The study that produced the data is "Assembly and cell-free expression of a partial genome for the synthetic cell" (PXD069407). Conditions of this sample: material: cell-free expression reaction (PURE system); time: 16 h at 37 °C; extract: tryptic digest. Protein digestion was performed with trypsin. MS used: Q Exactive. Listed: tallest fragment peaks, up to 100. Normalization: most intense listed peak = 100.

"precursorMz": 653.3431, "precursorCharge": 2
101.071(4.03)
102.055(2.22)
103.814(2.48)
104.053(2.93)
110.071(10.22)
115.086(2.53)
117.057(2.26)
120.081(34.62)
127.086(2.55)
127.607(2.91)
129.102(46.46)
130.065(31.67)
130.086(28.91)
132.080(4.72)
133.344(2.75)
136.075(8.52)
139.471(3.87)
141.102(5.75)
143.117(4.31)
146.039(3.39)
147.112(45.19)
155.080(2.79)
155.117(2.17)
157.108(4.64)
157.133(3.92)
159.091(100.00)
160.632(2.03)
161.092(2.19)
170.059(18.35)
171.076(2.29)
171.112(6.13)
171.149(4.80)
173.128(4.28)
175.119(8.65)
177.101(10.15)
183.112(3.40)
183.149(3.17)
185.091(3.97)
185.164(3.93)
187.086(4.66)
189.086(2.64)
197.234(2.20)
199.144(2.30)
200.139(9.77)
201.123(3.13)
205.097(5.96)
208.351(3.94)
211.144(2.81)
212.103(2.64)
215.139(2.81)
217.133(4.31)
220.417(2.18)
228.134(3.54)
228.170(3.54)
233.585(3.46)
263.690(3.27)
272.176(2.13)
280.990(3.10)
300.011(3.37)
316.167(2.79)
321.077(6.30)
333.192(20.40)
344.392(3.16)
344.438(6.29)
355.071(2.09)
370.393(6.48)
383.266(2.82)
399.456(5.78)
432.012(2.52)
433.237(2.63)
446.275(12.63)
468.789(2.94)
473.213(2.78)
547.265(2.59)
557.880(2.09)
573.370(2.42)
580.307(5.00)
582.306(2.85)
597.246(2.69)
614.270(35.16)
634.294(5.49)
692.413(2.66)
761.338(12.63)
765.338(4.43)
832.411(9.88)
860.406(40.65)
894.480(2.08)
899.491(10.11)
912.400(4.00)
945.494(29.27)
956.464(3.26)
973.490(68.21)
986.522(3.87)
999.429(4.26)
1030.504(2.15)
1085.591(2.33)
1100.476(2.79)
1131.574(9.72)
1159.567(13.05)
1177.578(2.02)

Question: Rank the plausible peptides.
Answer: RNPMDFVLWK
Confidence: firm

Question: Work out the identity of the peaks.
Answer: 104.053 Imm-M | 120.081 Imm-F | 129.102 y_1-H2O | 130.086 y_1-NH3 | 147.112 y_1 | 159.091 Imm-W | 212.103 int. NP | 316.167 y_2-NH3 | 333.192 y_2 | 446.275 y_3 | 597.246 b_5-NH3 | 614.270 b_5 | 692.413 y_5 | 761.338 b_6 | 832.411 a_7 | 860.406 b_7 | 945.494 a_8 | 956.464 b_8-NH3 | 973.490 b_8 | 1131.574 a_9 | 1159.567 b_9

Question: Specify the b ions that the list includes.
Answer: b5, b6, b7, b8 and b9.